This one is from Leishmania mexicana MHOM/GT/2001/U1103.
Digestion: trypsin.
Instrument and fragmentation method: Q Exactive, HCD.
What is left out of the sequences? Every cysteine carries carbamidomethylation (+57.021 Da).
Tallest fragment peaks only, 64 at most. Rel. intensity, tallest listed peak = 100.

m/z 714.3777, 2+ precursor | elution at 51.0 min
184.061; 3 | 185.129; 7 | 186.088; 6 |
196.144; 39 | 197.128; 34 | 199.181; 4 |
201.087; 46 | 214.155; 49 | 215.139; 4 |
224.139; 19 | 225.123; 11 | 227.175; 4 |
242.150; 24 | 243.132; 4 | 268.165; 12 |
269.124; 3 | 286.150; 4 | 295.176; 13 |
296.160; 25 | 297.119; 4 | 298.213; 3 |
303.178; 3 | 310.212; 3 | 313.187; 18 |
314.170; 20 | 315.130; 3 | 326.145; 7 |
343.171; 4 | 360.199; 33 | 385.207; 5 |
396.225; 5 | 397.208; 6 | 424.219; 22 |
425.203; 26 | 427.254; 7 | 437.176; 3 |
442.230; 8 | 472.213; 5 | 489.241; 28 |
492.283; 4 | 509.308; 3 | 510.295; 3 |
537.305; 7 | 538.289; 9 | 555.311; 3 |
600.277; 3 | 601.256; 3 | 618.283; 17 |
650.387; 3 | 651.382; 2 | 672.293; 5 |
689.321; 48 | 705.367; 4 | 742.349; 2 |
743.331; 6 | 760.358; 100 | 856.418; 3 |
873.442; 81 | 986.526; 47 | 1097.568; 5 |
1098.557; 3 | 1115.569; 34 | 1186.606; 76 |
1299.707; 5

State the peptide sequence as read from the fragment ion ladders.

A neutral mass of 1426.741 Da follows from the precursor at m/z 714.3777 with charge 2+.

Start at 19.018 (water plus a proton) and follow the y series from the C-terminus:
y2 303.178: +284.160 = a gap that may be Q + R (this step gives no order)
y3 360.199: +57.021 = G
y4 489.241: +129.042 = E
y5 618.283: +129.042 = E
y6 689.321: +71.038 = A
y7 760.358: +71.037 = A
y8 873.442: +113.084 = L/I
y9 986.526: +113.084 = L/I
y10 1115.569: +129.043 = E
y11 1186.606: +71.037 = A
Interval from the last y ion to the full peptide (MH+): 241.14 = a gap that may be L/I + Q (this step gives no order)

b-ion series, N-terminus onward, starting at 1.007 (a proton):
b2 242.150: +241.143 = a gap that may be L/I + Q (this step gives no order)
b3 313.187: +71.037 = A
b4 442.230: +129.043 = E
b5 555.311: +113.081 = L/I

From these steps alone: [241.143]AELLAAEEG[284.160]. Each L may be isoleucine.

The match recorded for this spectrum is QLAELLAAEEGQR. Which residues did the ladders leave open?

QL accounts for the 241.143 gap (calc. 241.143).
QR accounts for the 284.160 gap (calc. 284.160).
Total: 1426.742 Da calculated, 1426.741 Da from the precursor.

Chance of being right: 0.99
Peak assignments: internal-LA at 185.129, internal-GQ at 186.088, internal-LL-CO at 199.181, internal-AE at 201.087, a2 at 214.155, internal-EL-CO at 215.139, b2-H2O at 224.139, b2-NH3 at 225.123, internal-LL at 227.175, b2 at 242.150, internal-EL at 243.132, y2-NH3 at 286.150, b3-H2O at 295.176, b3-NH3 at 296.160, internal-EGQ-H2O at 297.119, internal-LLA at 298.213, y2 at 303.178, b3 at 313.187, internal-LAE at 314.170, internal-EGQ at 315.130, y3-NH3 at 343.171, y3 at 360.199, internal-LAAE at 385.207, b4-H2O at 424.219, b4-NH3 at 425.203, internal-LAEL at 427.254, b4 at 442.230, y4-NH3 at 472.213, y4 at 489.241, b5-H2O at 537.305, b5-NH3 at 538.289, b5 at 555.311, y5-H2O at 600.277, y5-NH3 at 601.256, y5 at 618.283, b6-H2O at 650.387, y6-NH3 at 672.293, y6 at 689.321, precursor-H2O 2+ at 705.367, y7-H2O at 742.349, y7-NH3 at 743.331, y7 at 760.358, y8-NH3 at 856.418, y8 at 873.442, y9 at 986.526, y10 at 1115.569, y11 at 1186.606